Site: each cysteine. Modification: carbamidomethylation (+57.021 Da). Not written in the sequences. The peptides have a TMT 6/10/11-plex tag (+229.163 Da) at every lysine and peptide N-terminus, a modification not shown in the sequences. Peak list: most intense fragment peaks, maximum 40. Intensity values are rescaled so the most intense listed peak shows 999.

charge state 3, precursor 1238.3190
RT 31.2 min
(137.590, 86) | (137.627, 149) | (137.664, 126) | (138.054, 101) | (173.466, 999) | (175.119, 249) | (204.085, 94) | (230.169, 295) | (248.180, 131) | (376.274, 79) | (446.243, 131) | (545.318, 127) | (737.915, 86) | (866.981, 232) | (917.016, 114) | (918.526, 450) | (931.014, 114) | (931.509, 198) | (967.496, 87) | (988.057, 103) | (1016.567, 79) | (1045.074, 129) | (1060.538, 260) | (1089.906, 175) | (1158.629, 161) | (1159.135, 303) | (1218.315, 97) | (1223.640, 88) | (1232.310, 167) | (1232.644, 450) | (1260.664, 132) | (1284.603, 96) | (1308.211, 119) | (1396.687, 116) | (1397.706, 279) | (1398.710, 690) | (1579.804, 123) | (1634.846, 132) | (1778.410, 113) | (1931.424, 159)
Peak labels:
175.119  y1
230.169  whole tag
446.243  b2
866.981  b11++
918.526  b4
931.509  b12++
967.496  y8
988.057  b13++
1016.567  b14++
1045.074  b15++
1089.906  y27+++
1159.135  b17++
1232.310  precursor-H2O+++
1232.644  precursor-NH3+++
1308.211  b20++
1396.687  y12
Likeliest peptide: TDKDGRPVYIEQ(+0.98)LGGIDLNAMYNITTAER (confidence 85%); or anything else (confidence 15%)
Mods: deamidation on Q12; Elemental formula: C156[13C]8H264N40[15N]2O53S; Theoretical neutral mass: 3711.9184 Da; Error: +4.5 ppm; Bond coverage: 11 of 28; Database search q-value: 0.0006; Protein: CRAL-TRIO domain-containing protein (CTHT_0016350, G0S286); Organism: Chaetomium thermophilum; Precursor neutral mass: 3711.935 Da

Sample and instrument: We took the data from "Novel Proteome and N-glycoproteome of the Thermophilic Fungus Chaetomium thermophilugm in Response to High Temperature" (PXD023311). Derived from Thermochaetoides thermophila. Enzyme used for proteolysis: trypsin. Spectra were acquired by HCD fragmentation; the instrument was Q Exactive Plus.